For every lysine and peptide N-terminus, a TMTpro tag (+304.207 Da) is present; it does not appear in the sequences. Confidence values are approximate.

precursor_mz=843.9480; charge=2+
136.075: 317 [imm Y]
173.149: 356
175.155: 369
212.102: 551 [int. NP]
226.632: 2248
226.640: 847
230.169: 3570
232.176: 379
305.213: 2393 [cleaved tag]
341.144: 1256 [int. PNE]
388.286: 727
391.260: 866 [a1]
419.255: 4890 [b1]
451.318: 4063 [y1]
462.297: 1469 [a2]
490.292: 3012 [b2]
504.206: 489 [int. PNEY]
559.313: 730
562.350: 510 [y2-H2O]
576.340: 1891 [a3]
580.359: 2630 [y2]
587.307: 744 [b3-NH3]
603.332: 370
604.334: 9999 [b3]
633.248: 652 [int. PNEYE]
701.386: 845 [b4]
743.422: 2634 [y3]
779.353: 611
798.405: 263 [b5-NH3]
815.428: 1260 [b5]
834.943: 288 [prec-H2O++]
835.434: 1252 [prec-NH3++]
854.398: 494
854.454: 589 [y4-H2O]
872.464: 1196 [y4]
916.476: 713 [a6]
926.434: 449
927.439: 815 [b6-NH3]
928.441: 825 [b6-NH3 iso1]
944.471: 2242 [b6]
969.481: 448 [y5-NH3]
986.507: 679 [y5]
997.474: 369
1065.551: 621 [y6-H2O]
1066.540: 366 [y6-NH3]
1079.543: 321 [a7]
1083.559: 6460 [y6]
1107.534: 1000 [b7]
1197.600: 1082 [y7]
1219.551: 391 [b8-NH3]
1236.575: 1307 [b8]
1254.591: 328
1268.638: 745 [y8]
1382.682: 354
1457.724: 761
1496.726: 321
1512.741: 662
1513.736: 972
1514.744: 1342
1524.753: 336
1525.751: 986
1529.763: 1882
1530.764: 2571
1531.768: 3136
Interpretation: NANPNEYEK
Reliability: 99%
Mods: only the fixed ones | Elemental formula: C61[13C]14H117N15[15N]4O24 | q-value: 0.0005 | Source protein: Myosin-binding protein C, slow-type (Mybpc1, A0A571BEN1) | Taxon: Mus musculus | Order taken from the database: none

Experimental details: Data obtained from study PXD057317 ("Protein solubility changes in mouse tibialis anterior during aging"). The sample was prepared from Mus musculus. The protein sample was treated with trypsin for digestion. Spectra were recorded on Orbitrap Exploris 480 using HCD fragmentation.